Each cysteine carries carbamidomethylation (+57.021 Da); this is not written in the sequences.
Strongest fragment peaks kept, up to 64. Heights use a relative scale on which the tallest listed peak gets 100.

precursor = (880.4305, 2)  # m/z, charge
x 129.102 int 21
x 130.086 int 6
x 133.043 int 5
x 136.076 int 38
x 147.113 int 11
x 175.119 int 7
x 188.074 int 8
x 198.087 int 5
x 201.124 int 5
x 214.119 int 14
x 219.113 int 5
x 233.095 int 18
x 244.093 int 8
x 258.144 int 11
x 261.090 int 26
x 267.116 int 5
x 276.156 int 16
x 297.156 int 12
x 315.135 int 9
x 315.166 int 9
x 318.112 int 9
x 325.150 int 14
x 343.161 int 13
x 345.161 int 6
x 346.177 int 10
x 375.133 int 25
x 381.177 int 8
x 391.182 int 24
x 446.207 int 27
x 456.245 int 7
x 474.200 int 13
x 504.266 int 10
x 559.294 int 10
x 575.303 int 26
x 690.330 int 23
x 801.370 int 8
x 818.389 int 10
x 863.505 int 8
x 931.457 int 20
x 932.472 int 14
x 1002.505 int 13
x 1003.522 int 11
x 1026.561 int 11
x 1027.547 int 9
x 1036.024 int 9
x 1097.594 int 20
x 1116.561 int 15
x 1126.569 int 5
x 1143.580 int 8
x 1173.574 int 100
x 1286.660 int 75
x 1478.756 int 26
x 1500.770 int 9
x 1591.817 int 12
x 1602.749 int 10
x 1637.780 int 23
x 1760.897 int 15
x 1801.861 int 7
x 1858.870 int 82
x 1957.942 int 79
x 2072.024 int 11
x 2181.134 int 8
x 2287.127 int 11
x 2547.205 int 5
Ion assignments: 147.113 [y(1)], 276.156 [y(2)], 391.182 [y(3)], 504.266 [y(4)], 575.303 [y(5)], 690.330 [y(6)], 818.389 [y(7)], 1002.505 [y(9)], 1116.561 [y(10)], 1173.574 [y(11)], 1286.660 [y(12)], 261.090 [b(2)], 318.112 [b(3)], 375.133 [b(4)], 474.200 [b(5)], 129.102 [y(1)-H2O], 130.086 [y(1)-NH3], 258.144 [y(2)-H2O], 801.370 [y(7)-NH3], 233.095 [a(2)], 446.207 [a(5)], 214.119 [int(GGV)], 244.093 [int(QD)], 343.161 [int(EGGV)]
Top candidate: MEGGVLGNALQDAIDEK
Reliability: 0.99
Calculated mass: 1758.8458 Da | Mass error: +0.4 ppm | Intensity explained: 48% | Protein: Nuclear autoantigenic sperm protein (NEMVEDRAFT_v1g245662, A7SJG6) | Location: 85-101 | Stretches of unproven order: M1-E2, A9-L10

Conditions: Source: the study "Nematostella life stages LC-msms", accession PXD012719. The biological material was derived from Nematostella vectensis. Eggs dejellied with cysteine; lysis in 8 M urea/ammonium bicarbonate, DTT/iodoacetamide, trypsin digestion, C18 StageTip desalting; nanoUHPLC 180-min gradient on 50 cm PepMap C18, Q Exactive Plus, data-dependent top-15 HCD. Enzyme: trypsin. The peak lists were processed by MaxQuant, which moves fragments of known charge to their 1+ m/z.